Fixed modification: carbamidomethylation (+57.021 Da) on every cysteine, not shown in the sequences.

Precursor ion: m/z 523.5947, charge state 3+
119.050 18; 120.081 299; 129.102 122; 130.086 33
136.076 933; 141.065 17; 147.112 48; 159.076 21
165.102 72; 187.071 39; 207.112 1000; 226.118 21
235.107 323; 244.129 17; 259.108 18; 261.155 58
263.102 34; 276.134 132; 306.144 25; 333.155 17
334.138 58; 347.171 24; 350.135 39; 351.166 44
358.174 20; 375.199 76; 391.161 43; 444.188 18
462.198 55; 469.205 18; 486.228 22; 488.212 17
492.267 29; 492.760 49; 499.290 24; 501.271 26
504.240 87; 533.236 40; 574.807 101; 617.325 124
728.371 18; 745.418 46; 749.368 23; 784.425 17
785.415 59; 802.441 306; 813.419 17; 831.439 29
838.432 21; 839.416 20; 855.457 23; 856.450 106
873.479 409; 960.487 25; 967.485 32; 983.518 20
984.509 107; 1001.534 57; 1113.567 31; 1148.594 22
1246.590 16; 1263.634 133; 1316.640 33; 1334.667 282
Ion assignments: 120.081 Imm-F, 129.102 y_1-H2O, 130.086 y_1-NH3, 136.076 Imm-Y, 147.112 y_1, 159.076 int. AD-CO, 187.071 int. AD, 207.112 a_2, 235.107 b_2, 244.129 y_2-NH3, 261.155 y_2, 263.102 int. DF, 276.134 int. FQ, 306.144 b_3, 334.138 int. ADF, 347.171 int. FQA, 350.135 int. YAD, 358.174 y_3-NH3, 375.199 y_3, 391.161 int. DFQ, 462.198 int. ADFQ, 486.228 y_4-H2O, 492.267 y_9-H2O^2+, 492.760 y_9-NH3^2+, 501.271 y_9^2+, 504.240 y_4, 574.807 y_10^2+, 617.325 y_5, 745.418 y_6, 749.368 y_13^2+, 784.425 y_7-H2O, 785.415 y_7-NH3, 802.441 y_7, 856.450 y_8-NH3, 873.479 y_8, 983.518 y_9-H2O, 984.509 y_9-NH3, 1001.534 y_9, 1148.594 y_10, 1263.634 y_11, 1334.667 y_12
Candidates:
1. AYADFQAGKLENNK: near certain
Modified residues: none
Chemical formula: C69H105N19O23
Calculated mass: 1567.7631 Da
Precursor mass error: -0.5 ppm
Bond coverage: 13 of 13
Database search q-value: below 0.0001

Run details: Sample origin: Sordaria macrospora. Proteolytic enzyme: trypsin.